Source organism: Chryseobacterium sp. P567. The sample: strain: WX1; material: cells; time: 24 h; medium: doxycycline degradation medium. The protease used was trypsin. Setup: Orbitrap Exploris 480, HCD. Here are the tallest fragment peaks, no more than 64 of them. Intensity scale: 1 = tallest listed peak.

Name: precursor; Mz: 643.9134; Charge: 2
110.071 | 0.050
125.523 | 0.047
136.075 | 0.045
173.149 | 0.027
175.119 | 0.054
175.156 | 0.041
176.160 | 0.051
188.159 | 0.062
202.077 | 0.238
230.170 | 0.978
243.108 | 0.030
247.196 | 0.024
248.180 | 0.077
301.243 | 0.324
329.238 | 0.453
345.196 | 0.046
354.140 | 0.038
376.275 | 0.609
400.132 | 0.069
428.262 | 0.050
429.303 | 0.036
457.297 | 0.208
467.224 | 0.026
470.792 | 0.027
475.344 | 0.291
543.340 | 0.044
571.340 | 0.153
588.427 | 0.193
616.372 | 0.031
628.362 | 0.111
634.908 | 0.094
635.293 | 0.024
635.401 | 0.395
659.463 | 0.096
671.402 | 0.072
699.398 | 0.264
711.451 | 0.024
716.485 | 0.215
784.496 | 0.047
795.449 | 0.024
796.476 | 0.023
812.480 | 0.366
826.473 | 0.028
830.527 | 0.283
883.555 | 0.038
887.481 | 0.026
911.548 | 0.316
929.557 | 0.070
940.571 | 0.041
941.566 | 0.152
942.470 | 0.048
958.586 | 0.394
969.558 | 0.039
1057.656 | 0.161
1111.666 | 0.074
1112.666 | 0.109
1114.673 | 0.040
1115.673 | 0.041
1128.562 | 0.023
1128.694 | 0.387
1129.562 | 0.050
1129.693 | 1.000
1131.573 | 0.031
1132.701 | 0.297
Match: [TMT6plex]-VQNGAIVK[TMT6plex]
Certainty: possible, 50%
Close rivals: [TMT6plex]-VQNGALVK[TMT6plex] (possible, 50%)
Peak identities (top candidate):
* 230.17 = cleaved tag
* 243.11 = int. QN
* 301.24 = a1+
* 329.24 = b1+
* 376.28 = y1+
* 429.30 = a2+
* 457.30 = b2+
* 475.34 = y2+
* 543.34 = a3+
* 571.34 = b3+
* 588.43 = y3+
* 628.36 = b4+
* 634.91 = parent-H2O++
* 635.40 = parent-NH3++
* 659.46 = y4+
* 671.40 = a5+
* 699.40 = b5+
* 716.49 = y5+
* 795.45 = b6-NH3+
* 812.48 = b6+
* 830.53 = y6+
* 883.56 = a7+
* 911.55 = b7+
* 941.57 = y7-NH3+
* 958.59 = y7+